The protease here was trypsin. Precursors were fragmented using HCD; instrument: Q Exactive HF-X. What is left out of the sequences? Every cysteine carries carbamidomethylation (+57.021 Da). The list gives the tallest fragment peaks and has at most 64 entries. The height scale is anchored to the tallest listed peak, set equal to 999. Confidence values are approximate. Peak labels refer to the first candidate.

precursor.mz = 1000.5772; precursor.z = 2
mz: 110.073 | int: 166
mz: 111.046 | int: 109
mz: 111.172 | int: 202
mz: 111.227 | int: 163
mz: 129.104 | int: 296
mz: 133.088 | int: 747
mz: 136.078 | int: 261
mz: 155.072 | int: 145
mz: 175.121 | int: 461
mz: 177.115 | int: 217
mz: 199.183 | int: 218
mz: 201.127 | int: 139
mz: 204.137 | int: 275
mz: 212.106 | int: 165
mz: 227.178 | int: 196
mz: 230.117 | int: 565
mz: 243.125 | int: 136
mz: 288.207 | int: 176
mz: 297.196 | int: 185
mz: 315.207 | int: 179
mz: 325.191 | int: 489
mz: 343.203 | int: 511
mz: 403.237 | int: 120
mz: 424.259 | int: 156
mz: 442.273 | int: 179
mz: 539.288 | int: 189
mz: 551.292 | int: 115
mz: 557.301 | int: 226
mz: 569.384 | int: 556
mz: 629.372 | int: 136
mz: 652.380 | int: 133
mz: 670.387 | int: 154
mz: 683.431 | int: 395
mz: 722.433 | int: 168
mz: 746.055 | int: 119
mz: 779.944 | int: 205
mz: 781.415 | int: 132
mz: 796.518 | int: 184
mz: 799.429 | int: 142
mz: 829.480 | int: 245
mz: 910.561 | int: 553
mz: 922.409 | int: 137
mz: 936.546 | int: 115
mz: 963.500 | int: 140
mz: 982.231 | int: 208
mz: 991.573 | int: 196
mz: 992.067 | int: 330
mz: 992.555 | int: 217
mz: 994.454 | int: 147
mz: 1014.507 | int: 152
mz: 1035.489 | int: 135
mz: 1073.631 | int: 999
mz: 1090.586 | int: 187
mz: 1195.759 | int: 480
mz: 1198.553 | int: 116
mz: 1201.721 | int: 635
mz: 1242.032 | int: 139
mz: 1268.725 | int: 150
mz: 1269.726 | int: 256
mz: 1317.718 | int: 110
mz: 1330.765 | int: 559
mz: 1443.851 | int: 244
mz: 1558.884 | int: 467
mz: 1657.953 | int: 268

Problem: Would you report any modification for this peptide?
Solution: The answer is no.

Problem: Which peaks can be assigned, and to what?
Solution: 175.121: y_1; 288.207: y_2; 569.384: y_5; 683.431: y_6; 796.518: y_7; 910.561: y_8; 1073.631: y_9; 1201.721: y_10; 1330.765: y_11; 1443.851: y_12; 722.433: y_12²⁺; 1558.884: y_13; 779.944: y_13²⁺; 1657.953: y_14; 829.480: y_14²⁺; 936.546: y_16²⁺; 230.117: b_3; 343.203: b_4; 442.273: b_5; 557.301: b_6; 670.387: b_7; 799.429: b_8; 1090.586: b_10; 1317.718: b_12; 212.106: b_3-H2O; 325.191: b_4-H2O; 424.259: b_5-H2O; 539.288: b_6-H2O; 652.380: b_7-H2O; 781.415: b_8-H2O; 315.207: a_4; 991.573: parent-H2O²⁺; 992.067: parent-NH3²⁺; 199.183: int LI-CO; 227.178: int LI; 136.078: Y immonium

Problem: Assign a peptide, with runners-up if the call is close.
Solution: GATIVDLEKYNLNPALIR (near certain, 99%)

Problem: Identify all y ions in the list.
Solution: y1, y2, y5, y6, y7, y8, y9, y10, y11, y12, y13, y14 and y16.

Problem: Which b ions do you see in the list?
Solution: b3, b4, b5, b6, b7, b8, b10 and b12.

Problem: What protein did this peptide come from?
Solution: Arginine--tRNA ligase (argS, A0AAW8RDA5, Carnobacterium divergens), residues 282 to 299; the same sequence is also encoded elsewhere (other genes: 1).

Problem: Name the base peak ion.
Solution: The ion y_9 gives the peak at m/z 1073.631; it corresponds to the last 9 residues (YNLNPALIR), charge 1+.